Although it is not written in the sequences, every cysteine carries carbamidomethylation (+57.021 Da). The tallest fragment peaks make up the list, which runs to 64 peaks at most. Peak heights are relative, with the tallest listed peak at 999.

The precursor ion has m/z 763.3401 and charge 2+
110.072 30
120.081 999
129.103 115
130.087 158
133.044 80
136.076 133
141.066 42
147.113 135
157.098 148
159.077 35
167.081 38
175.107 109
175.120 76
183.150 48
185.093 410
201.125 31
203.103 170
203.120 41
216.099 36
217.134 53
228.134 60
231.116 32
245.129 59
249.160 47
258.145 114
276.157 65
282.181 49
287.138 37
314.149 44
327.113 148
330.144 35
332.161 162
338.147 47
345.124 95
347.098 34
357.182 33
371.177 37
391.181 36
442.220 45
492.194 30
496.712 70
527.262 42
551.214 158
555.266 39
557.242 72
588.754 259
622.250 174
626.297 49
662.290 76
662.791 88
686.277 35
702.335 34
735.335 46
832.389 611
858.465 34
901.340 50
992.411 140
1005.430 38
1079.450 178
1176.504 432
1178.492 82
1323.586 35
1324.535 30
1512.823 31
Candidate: TTFPSCPLACDEK
Confidence: secure, 99%
Competing matches: none in contention
Modifications: only the fixed ones
Molecular formula: C64H100N16O23S2
Share of listed intensity explained: 78%
Bonds covered: 11 of 12
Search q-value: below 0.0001
Matched peaks:
110.072 30 unassigned
120.081 999 immonium F
129.103 115 y1-H2O
130.087 158 y1-NH3
133.044 80 immonium C(cam)
136.076 133 unassigned
141.066 42 unassigned
147.113 135 y1
157.098 148 unassigned
159.077 35 unassigned
167.081 38 unassigned
175.107 109 a2
175.120 76 unassigned
183.150 48 unassigned
185.093 410 b2-H2O
201.125 31 unassigned
203.103 170 b2
203.120 41 unassigned
216.099 36 unassigned
217.134 53 internal-FP-CO
228.134 60 unassigned
231.116 32 unassigned
245.129 59 internal-FP
249.160 47 unassigned
258.145 114 y2-H2O
276.157 65 y2
282.181 49 internal-PLA
287.138 37 unassigned
314.149 44 unassigned
327.113 148 internal-PSC-H2O
330.144 35 unassigned
332.161 162 b3-H2O
338.147 47 unassigned
345.124 95 internal-PSC
347.098 34 unassigned
357.182 33 unassigned
371.177 37 internal-CPL
391.181 36 y3
442.220 45 unassigned
492.194 30 internal-FPSC
496.712 70 y8^2
527.262 42 unassigned
551.214 158 y4
555.266 39 unassigned
557.242 72 internal-PLACD
588.754 259 y10^2
622.250 174 y5
626.297 49 internal-PSCPLA
662.290 76 y11^2
662.791 88 y11^2 isotope
686.277 35 internal-PLACDE
702.335 34 unassigned
735.335 46 y6
832.389 611 y7
858.465 34 unassigned
901.340 50 unassigned
992.411 140 y8
1005.430 38 unassigned
1079.450 178 y9
1176.504 432 y10
1178.492 82 unassigned
1323.586 35 unassigned
1324.535 30 unassigned
1512.823 31 unassigned

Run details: Enzyme: trypsin. Fragmentation | HCD.